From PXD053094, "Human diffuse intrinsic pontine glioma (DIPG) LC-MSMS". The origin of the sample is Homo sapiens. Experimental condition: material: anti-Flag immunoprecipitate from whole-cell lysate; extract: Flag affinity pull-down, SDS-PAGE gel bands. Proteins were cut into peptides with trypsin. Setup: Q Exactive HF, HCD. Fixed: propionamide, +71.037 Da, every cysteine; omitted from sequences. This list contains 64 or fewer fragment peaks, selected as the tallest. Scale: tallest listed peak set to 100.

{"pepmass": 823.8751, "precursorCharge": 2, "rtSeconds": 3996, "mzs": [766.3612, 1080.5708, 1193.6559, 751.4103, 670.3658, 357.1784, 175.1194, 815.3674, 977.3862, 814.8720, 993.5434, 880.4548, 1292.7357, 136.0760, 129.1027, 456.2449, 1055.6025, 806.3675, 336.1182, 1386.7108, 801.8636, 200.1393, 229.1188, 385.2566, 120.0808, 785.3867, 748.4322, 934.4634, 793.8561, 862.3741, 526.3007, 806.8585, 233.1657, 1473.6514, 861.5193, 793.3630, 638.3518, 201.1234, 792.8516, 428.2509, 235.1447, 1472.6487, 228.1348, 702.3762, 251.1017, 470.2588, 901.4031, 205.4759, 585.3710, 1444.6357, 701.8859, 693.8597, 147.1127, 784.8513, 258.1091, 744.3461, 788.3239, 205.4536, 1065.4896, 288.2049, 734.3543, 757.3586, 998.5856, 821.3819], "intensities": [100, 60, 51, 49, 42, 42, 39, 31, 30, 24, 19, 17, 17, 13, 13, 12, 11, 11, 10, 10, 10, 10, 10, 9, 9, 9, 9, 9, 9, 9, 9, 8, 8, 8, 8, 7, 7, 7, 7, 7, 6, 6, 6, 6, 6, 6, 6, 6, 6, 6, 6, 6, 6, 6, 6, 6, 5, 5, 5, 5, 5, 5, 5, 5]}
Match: DYGVYLEDSGHTLR, carrying a sodium ion in place of a proton (+21.982 Da) at an undetermined site (0.90)
Source protein: Peroxiredoxin-4 (PRDX4, Q13162); Precursor neutral mass: 1645.736 Da
Fragment annotation: y13^2 = 766.3612, y6 = 670.3658, y1 = 175.1194, precursor-17^2 = 815.3674, b8 = 977.3862, precursor-18^2 = 814.8720, Y immonium = 136.0760, b3 = 336.1182, y7 = 785.3867, b7 = 862.3741, y4 = 526.3007, b13 iso1 = 1473.6514, b13 = 1472.6487, a2 = 251.1017, a13 = 1444.6357, y2 = 288.2049, y13-18^2 = 757.3586